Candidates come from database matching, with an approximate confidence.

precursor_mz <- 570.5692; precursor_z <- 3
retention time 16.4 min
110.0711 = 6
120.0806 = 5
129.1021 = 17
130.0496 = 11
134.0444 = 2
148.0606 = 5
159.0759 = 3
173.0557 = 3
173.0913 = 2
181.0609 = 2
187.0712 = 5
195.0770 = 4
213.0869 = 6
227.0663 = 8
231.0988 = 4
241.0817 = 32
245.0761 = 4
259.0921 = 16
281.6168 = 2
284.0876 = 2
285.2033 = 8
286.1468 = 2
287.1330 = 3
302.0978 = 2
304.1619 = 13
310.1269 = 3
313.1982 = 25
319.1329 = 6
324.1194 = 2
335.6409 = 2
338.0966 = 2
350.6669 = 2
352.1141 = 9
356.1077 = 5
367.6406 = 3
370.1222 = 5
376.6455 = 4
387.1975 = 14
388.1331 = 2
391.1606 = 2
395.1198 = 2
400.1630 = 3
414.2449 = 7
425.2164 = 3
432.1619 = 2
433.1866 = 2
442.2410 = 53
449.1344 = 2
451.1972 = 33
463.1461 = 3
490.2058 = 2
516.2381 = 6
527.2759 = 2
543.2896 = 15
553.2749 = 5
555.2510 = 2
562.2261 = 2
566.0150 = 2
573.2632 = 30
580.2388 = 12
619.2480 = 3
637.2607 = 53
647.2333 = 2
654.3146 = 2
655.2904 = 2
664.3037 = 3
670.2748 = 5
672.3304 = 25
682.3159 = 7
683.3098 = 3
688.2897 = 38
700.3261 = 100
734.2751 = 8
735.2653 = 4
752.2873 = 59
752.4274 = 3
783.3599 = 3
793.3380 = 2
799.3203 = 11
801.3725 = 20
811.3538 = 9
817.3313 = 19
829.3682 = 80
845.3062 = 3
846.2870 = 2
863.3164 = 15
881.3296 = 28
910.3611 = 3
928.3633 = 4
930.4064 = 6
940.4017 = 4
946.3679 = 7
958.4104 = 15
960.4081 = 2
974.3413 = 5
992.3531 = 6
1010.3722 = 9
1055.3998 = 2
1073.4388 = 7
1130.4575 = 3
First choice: RGVEEEEEDGEM(+15.99)RE
Conf.: 99%
Runners-up: nothing close
Mods: oxidation on M12
Error: +0.7 ppm
Bonds covered: 11 of 13
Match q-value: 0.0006
Protein: Small nuclear ribonucleoprotein F (SNRPF, P62306)
Species: Homo sapiens
Measured neutral mass: 1708.686 Da
Order not shown by the fragments: R1-V3
Identified fragments: y1 at 148.06, y2 at 304.16, y3 at 451.20, y4 at 580.24, y5 at 637.26, y5^2+ at 319.13, y6 at 752.29, y6^2+ at 376.65, y7 at 881.33, y8 at 1010.37, b3 at 313.20, b4 at 442.24, b5^2+ at 286.15, b6 at 700.33, b6^2+ at 350.67, b7 at 829.37, b8 at 958.41, b9 at 1073.44, b10 at 1130.46, y1-18 at 130.05, y2-17 at 287.13, y3-64 at 387.20, y3-18 at 433.19, y4-64 at 516.24, y4-18 at 562.23, y4-18^2+ at 281.62, y5-64 at 573.26, y5-18 at 619.25, y5-18^2+ at 310.13, y6-64 at 688.29, y6-18 at 734.28, y6-17 at 735.27, y6-18^2+ at 367.64, y7-64 at 817.33, y7-18 at 863.32, y7-18^2+ at 432.16, y8-64 at 946.37, y8-18 at 992.35, b4-17 at 425.22, b5-18 at 553.27, b6-18 at 682.32, b7-18 at 811.35, b8-18 at 940.40, a3 at 285.20, a4 at 414.24, a6 at 672.33, a7 at 801.37, internal GE-28 at 159.08, internal DG at 173.06, internal GE at 187.07, internal ED-18 at 227.07, internal EE-28 at 231.10, internal EE-18 at 241.08, internal ED at 245.08, internal EE at 259.09, internal EDG-18 at 284.09, internal EDG at 302.10, internal EEE-18 at 370.12, internal EEE at 388.13, internal DGEM(+15.99) at 449.13, internal GEM(+15.99)R at 490.21

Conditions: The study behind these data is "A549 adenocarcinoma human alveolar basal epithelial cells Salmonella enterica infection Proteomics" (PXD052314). Species listed for the study: Escherichia coli and Homo sapiens. A549 cells infected with Salmonella enterica; MAPP proteasome-peptide isolation, proteasome pull-down and whole-cell extract; trypsin digestion for shotgun; label-free LC-MS/MS on Orbitrap Exploris 480. The sample: strain: A549; material: cells. Keep in mind that nobody digested this sample with a protease before measuring it. MS/MS on Orbitrap Exploris 480, fragmentation by HCD.